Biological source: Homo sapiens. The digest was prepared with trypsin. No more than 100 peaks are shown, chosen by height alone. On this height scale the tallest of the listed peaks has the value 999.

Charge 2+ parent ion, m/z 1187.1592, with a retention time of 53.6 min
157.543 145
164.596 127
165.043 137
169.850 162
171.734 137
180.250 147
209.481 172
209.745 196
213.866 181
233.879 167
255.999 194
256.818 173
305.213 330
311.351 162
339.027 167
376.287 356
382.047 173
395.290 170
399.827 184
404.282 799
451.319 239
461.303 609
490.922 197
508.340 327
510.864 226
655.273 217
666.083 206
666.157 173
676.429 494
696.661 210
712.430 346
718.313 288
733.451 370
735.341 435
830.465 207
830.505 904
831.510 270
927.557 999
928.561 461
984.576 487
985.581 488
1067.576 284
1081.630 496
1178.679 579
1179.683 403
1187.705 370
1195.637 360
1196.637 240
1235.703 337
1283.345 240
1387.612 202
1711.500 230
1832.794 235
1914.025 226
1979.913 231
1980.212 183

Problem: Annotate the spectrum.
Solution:
y1 +K(+304.21): 451.32
y2 +G: 508.34
y4 +PA: 676.43
y5 +G: 733.45
y6 +P: 830.51
y7 +P: 927.56
y8 +G: 984.58
y9 +P: 1081.63
y10 +P: 1178.68
y11 +G: 1235.70
b1 +(+304.21)-V: 404.28
b2 +G: 461.30
b5 +PPG: 712.43
b9: 1067.58
b11 +AG: 1195.64
a1: 376.29
tag ion: 305.21
y6 isotope: 831.51
y7 isotope: 928.56
y8 isotope: 985.58
y10 isotope: 1179.68
b11 isotope: 1196.64

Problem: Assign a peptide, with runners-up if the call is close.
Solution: {"(+304.21)-VGPPGPSGNAGPPGPPGPAGK(+304.21)": "99%"}

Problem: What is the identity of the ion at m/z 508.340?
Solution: m/z 508.340 is identified as y2, representing the last 2 residues (GK), charge 1+.

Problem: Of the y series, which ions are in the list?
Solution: y1, y2, y4, y5, y6, y7, y8, y9, y10 and y11.

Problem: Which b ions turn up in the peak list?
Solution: b1, b2, b5, b9 and b11.

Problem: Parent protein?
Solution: Collagen alpha-1(I) chain (COL1A1, P02452), residues 883 to 903.